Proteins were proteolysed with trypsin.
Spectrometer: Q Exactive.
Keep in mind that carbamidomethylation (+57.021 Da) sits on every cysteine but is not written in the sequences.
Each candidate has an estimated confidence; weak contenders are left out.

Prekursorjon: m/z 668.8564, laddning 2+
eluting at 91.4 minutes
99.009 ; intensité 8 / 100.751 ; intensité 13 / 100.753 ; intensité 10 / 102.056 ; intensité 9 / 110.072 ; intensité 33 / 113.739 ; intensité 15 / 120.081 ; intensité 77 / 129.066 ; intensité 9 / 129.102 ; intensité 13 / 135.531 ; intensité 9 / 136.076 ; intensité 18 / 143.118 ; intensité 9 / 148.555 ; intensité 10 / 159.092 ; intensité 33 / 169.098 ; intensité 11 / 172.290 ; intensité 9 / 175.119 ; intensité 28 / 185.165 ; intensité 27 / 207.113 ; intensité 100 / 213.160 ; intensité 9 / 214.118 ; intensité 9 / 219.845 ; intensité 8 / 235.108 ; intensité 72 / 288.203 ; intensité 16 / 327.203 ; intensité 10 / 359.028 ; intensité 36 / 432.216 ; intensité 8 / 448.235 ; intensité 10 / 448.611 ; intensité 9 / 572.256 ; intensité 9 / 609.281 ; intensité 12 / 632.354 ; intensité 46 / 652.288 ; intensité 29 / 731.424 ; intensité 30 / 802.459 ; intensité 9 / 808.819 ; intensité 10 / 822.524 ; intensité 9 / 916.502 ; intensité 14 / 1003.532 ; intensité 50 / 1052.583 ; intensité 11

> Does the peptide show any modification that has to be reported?
No, nothing to report.

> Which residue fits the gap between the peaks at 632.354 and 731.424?
Here the gap is 99.070, a match for valine (V) with its residue mass of 99.068.

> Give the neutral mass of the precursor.
Take the m/z, subtract 1.00728, multiply what remains by 2, and you get 1335.698 Da.

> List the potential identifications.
{"SFVSNAVALAMAR": "99%"}

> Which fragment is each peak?
imm(F)	120.081
y1	175.119
a2	207.113
b2	235.108
y4	448.235
y6	632.354
y7	731.424
y8	802.459
y9	916.502
y10	1003.532

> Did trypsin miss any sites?
None present.

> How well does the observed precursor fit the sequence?
Error +1.0 ppm vs. calculated m/z 668.8557.

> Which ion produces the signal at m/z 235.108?
Peak m/z 235.108 -> b2: the first 2 residues (SF), charge 1+.

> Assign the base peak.
Identity of m/z 207.113: a2 - the first 2 residues (SF), charge 1+, minus CO.